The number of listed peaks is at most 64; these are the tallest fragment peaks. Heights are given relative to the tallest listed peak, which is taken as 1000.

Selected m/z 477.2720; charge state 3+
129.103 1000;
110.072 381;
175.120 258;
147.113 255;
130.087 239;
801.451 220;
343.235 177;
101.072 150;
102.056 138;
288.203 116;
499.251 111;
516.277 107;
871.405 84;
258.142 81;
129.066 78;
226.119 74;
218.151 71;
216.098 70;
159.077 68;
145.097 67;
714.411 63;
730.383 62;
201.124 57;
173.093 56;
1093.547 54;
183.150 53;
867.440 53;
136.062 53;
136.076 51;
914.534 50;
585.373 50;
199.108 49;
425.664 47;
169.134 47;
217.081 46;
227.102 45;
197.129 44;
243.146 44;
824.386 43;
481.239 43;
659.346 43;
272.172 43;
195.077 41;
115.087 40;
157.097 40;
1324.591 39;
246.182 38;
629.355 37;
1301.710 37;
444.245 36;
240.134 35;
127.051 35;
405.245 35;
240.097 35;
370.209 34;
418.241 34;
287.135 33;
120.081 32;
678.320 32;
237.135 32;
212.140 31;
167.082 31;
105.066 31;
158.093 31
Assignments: y1 = 147.113, y2 = 246.182, y3 = 343.235, y5 = 585.373, y6 = 714.411, y7 = 801.451, y8 = 914.534, y12 = 1301.710, b5 = 516.277, b6 = 629.355, y1-18 = 129.103, y1-17 = 130.087, b2-18 = 212.140, b4-18 = 370.209, b5-17 = 499.251, int. ASQ = 287.135, imm. Q = 101.072, imm. E = 102.056
What it could be:
1) KTASQLSENKPVK	very high
PTMs: none
Intensity explained: 49%
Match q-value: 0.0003
Species: Homo sapiens
Residues whose order the peaks leave open: T2-Q5, N9-K10

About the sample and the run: The specimen is from Homo sapiens. Conditions of this sample: strain: HCT116 RAD21-mAID-mClover OsTIR1; material: chromatin-bound protein immunoprecipitate. For digestion, trypsin was used. Note that the instrument was Q Exactive. The software merged each recognised isotope cluster into one peak at charge 1.